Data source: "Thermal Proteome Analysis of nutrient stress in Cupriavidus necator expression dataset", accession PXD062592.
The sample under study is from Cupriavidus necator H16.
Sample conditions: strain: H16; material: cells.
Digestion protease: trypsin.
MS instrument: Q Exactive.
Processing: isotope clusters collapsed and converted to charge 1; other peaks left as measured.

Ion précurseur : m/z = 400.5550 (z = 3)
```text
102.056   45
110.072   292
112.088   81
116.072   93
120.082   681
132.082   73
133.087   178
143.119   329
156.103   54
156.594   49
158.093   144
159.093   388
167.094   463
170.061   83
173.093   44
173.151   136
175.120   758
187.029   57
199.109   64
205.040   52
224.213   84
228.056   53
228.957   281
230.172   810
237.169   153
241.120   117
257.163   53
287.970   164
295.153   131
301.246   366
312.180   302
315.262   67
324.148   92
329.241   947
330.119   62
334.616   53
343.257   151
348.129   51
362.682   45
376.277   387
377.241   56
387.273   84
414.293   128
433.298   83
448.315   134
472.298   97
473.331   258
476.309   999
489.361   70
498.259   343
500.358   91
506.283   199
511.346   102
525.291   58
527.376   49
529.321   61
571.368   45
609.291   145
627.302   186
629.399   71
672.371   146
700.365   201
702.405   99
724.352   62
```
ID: [TMT6plex]-VFPEWHR
Confidence: very high
Modified residues: a TMT 6/10/11-plex tag on the N-terminus
Error: -1.5 ppm
Intensity explained: 59%
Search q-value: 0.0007
Residues the ladder does not order: none
Labelled peaks: 175.12 y1; 312.18 y2; 156.59 y2^2+; 498.26 y3; 627.30 y4; 724.35 y5; 362.68 y5^2+; 329.24 b1; 476.31 b2; 702.41 b4; 158.09 y1-NH3; 295.15 y2-NH3; 241.12 y3-NH3^2+; 609.29 y4-H2O; 301.25 a1; 448.32 a2; 324.15 int. WH; 102.06 Imm-E; 110.07 Imm-H; 112.09 Imm-R-NH3; 120.08 Imm-F; 159.09 Imm-W; 230.17 whole tag